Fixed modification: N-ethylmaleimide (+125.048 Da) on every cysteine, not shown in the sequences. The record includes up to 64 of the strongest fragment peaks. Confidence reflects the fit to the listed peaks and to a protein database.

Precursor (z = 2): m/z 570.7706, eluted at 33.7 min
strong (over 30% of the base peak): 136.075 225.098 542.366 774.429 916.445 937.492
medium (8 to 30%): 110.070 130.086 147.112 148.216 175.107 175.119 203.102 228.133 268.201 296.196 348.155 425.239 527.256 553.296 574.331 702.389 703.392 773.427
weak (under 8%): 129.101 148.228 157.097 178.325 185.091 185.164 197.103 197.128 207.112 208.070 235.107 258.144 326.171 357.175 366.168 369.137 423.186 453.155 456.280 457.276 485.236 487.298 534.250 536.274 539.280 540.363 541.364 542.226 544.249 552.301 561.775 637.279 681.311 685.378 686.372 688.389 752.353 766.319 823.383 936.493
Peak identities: y1 147.11; y6 688.39; y7 916.45; y8^2 527.26; b2 225.10; b3 453.16; b5 637.28; b6 766.32; y1-H2O 129.10; y1-NH3 130.09; y2-H2O 258.14; a2 197.10; H immonium 110.07
Matches:
* SHCIAEVEK [99%]
Formula: C48H77N13O17S
Explained intensity: 20%
Neutral mass: 1139.527 Da
Stretches of unproven order: I4-A5, V7-E8
Another precursor seems to contribute: TTYAQSAQIR [z=2] - y1 175.12; b2 203.10; b3 366.17; y4 487.30; y5 574.33; y6 702.39; y7 773.43; y8 936.49

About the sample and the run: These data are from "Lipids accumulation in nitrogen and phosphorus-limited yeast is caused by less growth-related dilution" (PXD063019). The study covers Yarrowia lipolytica and Rhodotorula toruloides. Sample conditions: strain: IFO0880; material: cells; method: label-free data-dependent acquisition, Orbitrap Fusion Lumos. The peptides result from digestion with trypsin. Frag. method: HCD.